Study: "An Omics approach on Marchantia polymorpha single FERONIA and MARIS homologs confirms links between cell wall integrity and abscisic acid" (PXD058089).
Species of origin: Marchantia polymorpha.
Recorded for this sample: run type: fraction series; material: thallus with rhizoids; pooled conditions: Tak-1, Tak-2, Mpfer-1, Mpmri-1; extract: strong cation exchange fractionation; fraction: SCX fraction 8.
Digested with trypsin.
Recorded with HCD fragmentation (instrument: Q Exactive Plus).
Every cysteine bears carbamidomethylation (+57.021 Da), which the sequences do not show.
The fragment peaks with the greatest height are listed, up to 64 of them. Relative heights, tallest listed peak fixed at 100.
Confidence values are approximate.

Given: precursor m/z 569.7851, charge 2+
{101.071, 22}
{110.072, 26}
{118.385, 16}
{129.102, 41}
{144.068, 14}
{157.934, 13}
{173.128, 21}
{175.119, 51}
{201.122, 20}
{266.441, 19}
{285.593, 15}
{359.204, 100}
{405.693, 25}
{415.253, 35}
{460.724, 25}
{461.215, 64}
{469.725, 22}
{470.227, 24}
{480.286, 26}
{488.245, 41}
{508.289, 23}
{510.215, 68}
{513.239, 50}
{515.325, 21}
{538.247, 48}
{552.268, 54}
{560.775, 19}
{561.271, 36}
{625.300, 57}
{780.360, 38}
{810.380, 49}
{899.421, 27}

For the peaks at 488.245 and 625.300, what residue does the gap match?
A gap of 137.055 fits histidine (H), residue mass 137.059.

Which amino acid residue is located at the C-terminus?
R, that is, arginine.

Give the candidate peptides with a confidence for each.
* LSQGQHEPSR	firm, 99%

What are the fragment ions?
359.204: y3; 461.215: y8-NH3^2; 625.300: y5; 175.119: y1; 513.239: y9^2; 810.380: y7; 488.245: y4; 780.360: b7; 561.271: parent-NH3^2; 110.072: immonium H; 460.724: y8-H2O^2; 405.693: y7^2; 470.227: y4-H2O; 101.071: immonium Q; 469.725: y8^2; 173.128: a2; 201.122: b2; 560.775: parent-H2O^2

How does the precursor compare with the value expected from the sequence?
Calculated m/z: 569.7836; error: +2.6 ppm.